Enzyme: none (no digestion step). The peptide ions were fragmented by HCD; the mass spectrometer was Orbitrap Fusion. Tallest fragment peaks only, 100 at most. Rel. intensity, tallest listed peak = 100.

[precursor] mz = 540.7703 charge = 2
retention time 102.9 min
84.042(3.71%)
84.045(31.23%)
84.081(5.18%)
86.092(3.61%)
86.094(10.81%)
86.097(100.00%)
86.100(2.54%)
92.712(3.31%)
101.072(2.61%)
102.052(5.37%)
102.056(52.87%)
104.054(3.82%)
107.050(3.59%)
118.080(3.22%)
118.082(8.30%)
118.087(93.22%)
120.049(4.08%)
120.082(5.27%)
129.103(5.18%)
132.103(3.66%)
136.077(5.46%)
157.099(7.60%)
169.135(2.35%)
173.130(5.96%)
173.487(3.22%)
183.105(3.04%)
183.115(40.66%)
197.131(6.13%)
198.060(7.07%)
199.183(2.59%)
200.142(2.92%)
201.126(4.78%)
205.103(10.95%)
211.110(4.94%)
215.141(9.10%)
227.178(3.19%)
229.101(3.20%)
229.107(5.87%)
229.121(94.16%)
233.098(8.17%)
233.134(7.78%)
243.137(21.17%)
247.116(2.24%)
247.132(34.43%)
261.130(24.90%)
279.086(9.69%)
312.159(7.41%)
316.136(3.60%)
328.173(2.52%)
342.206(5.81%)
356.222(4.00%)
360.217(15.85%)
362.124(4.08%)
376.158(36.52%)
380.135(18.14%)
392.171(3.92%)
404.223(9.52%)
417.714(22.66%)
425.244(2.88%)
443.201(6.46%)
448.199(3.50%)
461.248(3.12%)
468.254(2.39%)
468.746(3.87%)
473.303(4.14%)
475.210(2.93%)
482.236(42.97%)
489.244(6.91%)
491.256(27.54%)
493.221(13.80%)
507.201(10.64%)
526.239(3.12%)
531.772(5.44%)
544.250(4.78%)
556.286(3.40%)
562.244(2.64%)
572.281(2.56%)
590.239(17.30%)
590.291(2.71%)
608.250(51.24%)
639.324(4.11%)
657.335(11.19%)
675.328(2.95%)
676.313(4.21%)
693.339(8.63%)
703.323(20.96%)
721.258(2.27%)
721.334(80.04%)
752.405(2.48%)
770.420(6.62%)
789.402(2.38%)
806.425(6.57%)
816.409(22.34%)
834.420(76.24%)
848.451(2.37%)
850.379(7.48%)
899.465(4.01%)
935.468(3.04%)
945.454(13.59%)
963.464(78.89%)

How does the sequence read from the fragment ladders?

Neutral mass 1079.526 Da (precursor m/z 540.7703, 2+).

Take water plus a proton (19.018) as the start and read the y series from the C-terminus:
y1 118.087: +99.069 = V
y2 247.132: +129.045 = E
y3 360.217: +113.085 = L/I
y4 473.303: +113.086 = L/I
y ion 848.451: +375.148 = a gap that this step does not resolve
Intact peptide (MH+) less the final y ion: 232.08 = maybe M + T; order not shown

b fragments, read from the N-terminus, starting with one proton (1.007):
b2 233.098: +232.091 = maybe M + T; order not shown
b3 380.135: +147.037 = M(+15.99)
b4 493.221: +113.086 = L/I
b5 608.250: +115.029 = D
b6 721.334: +113.084 = L/I
b7 834.420: +113.086 = L/I
b8 963.464: +129.044 = E
The last b ion falls 99.06 short of MH+ minus water, which corresponds to V

Sequence with mass gaps: {232.091}M[Oxidation]LDLLEV. L stands for leucine or isoleucine, which have the same mass.

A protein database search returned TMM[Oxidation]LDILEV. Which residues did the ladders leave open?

The gap of 232.091 is TM, calculated 232.088.
Peptide mass: 1079.524 Da (calculated).

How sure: 0.99
Annotation:
84.05 → imm(E-H2O)
86.10 → imm(L/I)
102.06 → imm(E)
104.05 → imm(M)
118.09 → y_1
199.18 → internal-IL-CO
205.10 → a_2
215.14 → internal-LE-CO
227.18 → internal-IL
229.12 → y_2-H2O
233.10 → b_2
233.13 → internal-M[Oxidation]L-CO
243.14 → internal-LE
247.13 → y_2
261.13 → internal-M[Oxidation]L
279.09 → internal-MM[Oxidation]
316.14 → b_3-CH4SO
342.21 → y_3-H2O
356.22 → internal-ILE
360.22 → y_3
362.12 → b_3-H2O
376.16 → internal-M[Oxidation]LD
380.14 → b_3
392.17 → internal-MM[Oxidation]L
473.30 → y_4
475.21 → b_4-H2O
489.24 → internal-M[Oxidation]LDI
493.22 → b_4
507.20 → internal-MM[Oxidation]LD
531.77 → prec-H2O^2
544.25 → b_5-CH4SO
590.24 → b_5-H2O
608.25 → b_5
657.34 → b_6-CH4SO
693.34 → a_6
703.32 → b_6-H2O
721.33 → b_6
770.42 → b_7-CH4SO
806.43 → a_7
816.41 → b_7-H2O
834.42 → b_7
848.45 → y_7
899.47 → b_8-CH4SO
935.47 → a_8
945.45 → b_8-H2O
963.46 → b_8